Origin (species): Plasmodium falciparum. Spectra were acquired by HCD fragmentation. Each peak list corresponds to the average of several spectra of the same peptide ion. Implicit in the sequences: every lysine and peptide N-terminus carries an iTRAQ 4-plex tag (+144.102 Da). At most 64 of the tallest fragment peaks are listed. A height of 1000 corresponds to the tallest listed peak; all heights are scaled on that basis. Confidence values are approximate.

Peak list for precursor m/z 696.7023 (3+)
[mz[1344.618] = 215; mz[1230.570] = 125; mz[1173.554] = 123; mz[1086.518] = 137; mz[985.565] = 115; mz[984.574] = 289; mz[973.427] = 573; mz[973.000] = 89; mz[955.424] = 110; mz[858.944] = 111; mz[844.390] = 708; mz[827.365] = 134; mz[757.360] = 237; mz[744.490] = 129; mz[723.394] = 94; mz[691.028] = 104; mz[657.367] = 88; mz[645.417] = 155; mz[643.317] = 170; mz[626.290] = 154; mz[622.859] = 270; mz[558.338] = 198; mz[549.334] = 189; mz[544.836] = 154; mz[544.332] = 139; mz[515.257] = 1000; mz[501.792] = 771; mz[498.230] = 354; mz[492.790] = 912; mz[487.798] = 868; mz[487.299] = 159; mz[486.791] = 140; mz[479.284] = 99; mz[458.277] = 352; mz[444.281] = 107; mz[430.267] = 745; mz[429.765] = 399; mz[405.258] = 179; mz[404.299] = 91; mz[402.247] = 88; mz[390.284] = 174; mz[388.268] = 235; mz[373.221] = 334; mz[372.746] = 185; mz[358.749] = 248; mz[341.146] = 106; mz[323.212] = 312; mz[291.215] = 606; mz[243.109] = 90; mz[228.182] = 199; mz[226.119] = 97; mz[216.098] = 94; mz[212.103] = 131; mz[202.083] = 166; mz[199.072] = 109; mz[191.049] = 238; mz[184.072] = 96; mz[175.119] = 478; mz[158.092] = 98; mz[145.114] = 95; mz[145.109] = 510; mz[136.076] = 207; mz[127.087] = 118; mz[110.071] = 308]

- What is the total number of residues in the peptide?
  It contains 16 residues.

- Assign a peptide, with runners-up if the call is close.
  IDKVNGSIESNQPNER [99%]

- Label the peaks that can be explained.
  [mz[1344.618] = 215 y12; mz[1230.570] = 125 y11; mz[1173.554] = 123 y10; mz[1086.518] = 137 y9; mz[985.565] = 115 b7-NH3; mz[984.574] = 289 b7-H2O; mz[973.427] = 573 y8; mz[973.000] = 89 none; mz[955.424] = 110 y8-H2O; mz[858.944] = 111 none; mz[844.390] = 708 y7; mz[827.365] = 134 y7-NH3; mz[757.360] = 237 y6; mz[744.490] = 129 b4; mz[723.394] = 94 b11²⁺; mz[691.028] = 104 precursor-NH3³⁺; mz[657.367] = 88 b10-H2O²⁺; mz[645.417] = 155 b3; mz[643.317] = 170 y5; mz[626.290] = 154 y5-NH3; mz[622.859] = 270 b9²⁺; mz[558.338] = 198 b8²⁺; mz[549.334] = 189 b8-H2O²⁺; mz[544.836] = 154 none; mz[544.332] = 139 none; mz[515.257] = 1000 y4; mz[501.792] = 771 b7²⁺; mz[498.230] = 354 y4-NH3; mz[492.790] = 912 b7-H2O²⁺; mz[487.798] = 868 none; mz[487.299] = 159 internal DKV; mz[486.791] = 140 none; mz[479.284] = 99 none; mz[458.277] = 352 b6²⁺; mz[444.281] = 107 none; mz[430.267] = 745 none; mz[429.765] = 399 b5²⁺; mz[405.258] = 179 none; mz[404.299] = 91 none; mz[402.247] = 88 none; mz[390.284] = 174 none; mz[388.268] = 235 none; mz[373.221] = 334 b2; mz[372.746] = 185 b4²⁺; mz[358.749] = 248 none; mz[341.146] = 106 internal PNE; mz[323.212] = 312 b3²⁺; mz[291.215] = 606 none; mz[243.109] = 90 internal NQ; mz[228.182] = 199 none; mz[226.119] = 97 internal QP; mz[216.098] = 94 none; mz[212.103] = 131 internal PN; mz[202.083] = 166 internal SN; mz[199.072] = 109 none; mz[191.049] = 238 none; mz[184.072] = 96 internal SN-H2O; mz[175.119] = 478 y1; mz[158.092] = 98 y1-NH3; mz[145.114] = 95 none; mz[145.109] = 510 intact tag; mz[136.076] = 207 none; mz[127.087] = 118 none; mz[110.071] = 308 none]

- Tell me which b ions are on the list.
  b2, b3, b4, b5, b6, b7, b8, b9 and b11.

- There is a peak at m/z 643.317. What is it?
  For m/z 643.317, the assignment is y5: the last 5 residues (QPNER), charge 1+.

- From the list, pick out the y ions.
  y1, y4, y5, y6, y7, y8, y9, y10, y11 and y12.